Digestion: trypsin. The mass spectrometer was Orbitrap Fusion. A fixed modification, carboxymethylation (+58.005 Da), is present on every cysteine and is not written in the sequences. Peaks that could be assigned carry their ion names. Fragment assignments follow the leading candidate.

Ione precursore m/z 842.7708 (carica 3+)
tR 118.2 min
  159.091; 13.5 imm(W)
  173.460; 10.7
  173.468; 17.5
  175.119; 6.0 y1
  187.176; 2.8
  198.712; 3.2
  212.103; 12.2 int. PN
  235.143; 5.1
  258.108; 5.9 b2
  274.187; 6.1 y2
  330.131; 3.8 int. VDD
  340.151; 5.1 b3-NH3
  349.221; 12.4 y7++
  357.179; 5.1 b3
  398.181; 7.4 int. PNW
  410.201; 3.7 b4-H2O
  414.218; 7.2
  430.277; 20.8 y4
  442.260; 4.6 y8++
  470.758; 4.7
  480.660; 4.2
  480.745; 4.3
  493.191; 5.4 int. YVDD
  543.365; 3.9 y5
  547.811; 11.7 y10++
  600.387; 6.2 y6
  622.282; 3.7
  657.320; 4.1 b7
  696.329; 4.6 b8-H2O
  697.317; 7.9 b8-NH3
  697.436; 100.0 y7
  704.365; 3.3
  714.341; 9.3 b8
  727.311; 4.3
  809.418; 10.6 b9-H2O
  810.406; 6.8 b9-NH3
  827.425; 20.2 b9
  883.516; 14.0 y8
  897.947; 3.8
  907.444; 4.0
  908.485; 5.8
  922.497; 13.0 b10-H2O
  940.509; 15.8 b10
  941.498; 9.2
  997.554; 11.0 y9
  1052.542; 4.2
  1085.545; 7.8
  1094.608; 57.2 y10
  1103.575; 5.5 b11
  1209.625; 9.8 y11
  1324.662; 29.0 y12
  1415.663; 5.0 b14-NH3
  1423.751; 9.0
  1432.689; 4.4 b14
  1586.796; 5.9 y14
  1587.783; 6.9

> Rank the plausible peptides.
QEVAGTAGLLYVDDPNWPGIGVVR [0.99]

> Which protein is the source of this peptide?
Pyridoxal-dependent decarboxylase domain-containing protein 1 (A0A8D1W975), residues 579 to 602; it is shared, with other genes numbering 39.

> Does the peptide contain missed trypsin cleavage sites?
No, none.

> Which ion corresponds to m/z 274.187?
Peak at m/z 274.187, assigned y2: the last 2 residues (VR), charge 1+.

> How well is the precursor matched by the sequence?
Since the calculated m/z is 842.7711, the error works out to -0.3 ppm.